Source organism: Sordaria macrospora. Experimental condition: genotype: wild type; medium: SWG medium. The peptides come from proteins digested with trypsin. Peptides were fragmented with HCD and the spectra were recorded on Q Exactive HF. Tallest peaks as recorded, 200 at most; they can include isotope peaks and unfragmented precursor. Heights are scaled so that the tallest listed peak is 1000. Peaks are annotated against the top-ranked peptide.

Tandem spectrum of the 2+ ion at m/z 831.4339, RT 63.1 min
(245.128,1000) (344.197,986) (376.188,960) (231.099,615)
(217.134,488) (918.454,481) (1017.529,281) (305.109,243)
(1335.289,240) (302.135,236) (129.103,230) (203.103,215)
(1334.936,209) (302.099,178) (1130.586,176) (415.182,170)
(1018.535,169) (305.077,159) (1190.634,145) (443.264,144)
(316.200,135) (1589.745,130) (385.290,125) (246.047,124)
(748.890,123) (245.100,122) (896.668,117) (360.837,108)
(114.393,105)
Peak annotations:
203.10 → a2
231.10 → b2
302.10 → internal ADD
302.14 → b3
344.20 → internal PFV
376.19 → y3
415.18 → internal ADDL
443.26 → internal PFVV
918.45 → y8
1017.53 → y9
1018.54 → y9 M+1
Top candidate: TEAPFVVADDLKPM(+15.99)L 90%
Modifications: oxidation on M14; Monoisotopic mass: 1660.8382 Da; Error: +9.0 ppm; Bonds covered: 5 of 14; Protein: Succinyl-CoA:3-ketoacid-coenzyme A transferase (SMACR_05910, A0A8S8ZW97); Location: 502-516; Taxon: Sordaria macrospora; Neutral mass: 1660.853 Da; Residues whose order the peaks leave open: T1-E2, P4-V6, A8-K12, P13-L15